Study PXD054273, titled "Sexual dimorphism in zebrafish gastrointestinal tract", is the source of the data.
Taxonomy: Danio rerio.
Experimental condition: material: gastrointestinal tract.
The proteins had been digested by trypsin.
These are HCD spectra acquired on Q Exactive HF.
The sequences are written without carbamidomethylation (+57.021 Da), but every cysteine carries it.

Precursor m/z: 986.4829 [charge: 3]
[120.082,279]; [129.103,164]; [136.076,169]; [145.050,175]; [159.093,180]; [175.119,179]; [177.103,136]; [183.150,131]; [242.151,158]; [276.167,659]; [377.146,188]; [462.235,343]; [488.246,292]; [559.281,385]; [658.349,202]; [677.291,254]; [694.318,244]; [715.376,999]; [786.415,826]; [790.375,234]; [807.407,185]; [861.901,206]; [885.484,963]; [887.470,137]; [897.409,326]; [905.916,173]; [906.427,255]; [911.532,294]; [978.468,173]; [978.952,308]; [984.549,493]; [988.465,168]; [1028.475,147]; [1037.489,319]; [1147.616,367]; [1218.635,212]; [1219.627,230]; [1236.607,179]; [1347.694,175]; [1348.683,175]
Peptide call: QHEEAVIKDLESCAEAYVVAGVAPDTR (firm)
Modifications: only the fixed ones | Molecular formula: C126H201N35O45S | Error: +1.1 ppm | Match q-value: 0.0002 | Protein: Endonuclease domain-containing 1 protein (LOC137496108, A0AB32TUK4) | Location: 206-232 | Order not fixed by the main ion series: Q1-V6, K8-A14, P24-D25
Annotated peaks: Y immonium at 136.08; y1 at 175.12; y2 at 276.17; y4 at 488.25; y5 at 559.28; y6 at 658.35; b6-NH3 at 677.29; b6 at 694.32; y7 at 715.38; y8 at 786.42; b7-NH3 at 790.38; b7 at 807.41; b15-NH3²⁺ at 861.90; y9 at 885.48; b16-NH3²⁺ at 897.41; b16²⁺ at 905.92; b17-NH3²⁺ at 978.95; y10 at 984.55; b18-NH3²⁺ at 1028.48; y11 at 1147.62; y12 at 1218.64; y13 at 1347.69